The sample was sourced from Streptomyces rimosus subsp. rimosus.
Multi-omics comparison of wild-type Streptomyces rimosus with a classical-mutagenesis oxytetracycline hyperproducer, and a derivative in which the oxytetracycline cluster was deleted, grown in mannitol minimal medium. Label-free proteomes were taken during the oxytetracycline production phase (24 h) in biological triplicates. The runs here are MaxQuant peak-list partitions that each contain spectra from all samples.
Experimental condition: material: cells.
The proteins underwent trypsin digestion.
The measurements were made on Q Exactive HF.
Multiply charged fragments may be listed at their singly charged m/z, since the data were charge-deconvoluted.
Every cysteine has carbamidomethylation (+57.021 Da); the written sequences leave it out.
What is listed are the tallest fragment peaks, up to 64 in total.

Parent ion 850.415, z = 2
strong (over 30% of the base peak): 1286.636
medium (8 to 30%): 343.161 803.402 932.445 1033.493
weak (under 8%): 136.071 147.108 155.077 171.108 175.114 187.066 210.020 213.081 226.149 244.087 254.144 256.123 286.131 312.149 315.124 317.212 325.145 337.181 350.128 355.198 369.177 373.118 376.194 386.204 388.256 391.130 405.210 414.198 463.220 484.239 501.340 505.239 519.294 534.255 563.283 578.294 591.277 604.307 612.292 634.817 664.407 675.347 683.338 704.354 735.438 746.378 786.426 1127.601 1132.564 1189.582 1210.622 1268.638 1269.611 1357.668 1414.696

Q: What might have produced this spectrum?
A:
#1 DAVGAPGVTEGAAVESGGR, secure, 99%

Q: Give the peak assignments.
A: y14 at 1286.636, y11 at 1033.493, y9 at 803.402, y10 at 932.445, b4 at 343.161, y16 at 1414.696, y13 at 1189.582, y7 at 675.347, b5 at 414.198, y5 at 505.239, y4 at 376.194, a5 at 386.204, y6 at 604.307, y15 at 1357.668, y12 at 1132.564, y8 at 746.378, int. PGVTE at 484.239, int. PGVT at 355.198, y14-18(2+) at 634.817, y14-18 at 1268.638, y14-17 at 1269.611

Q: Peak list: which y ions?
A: y4, y5, y6, y7, y8, y9, y10, y11, y12, y13, y14, y15 and y16.

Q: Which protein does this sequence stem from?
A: Fatty acyl-CoA reductase (acr2, A0ABY3YXS5), residues 282 to 300.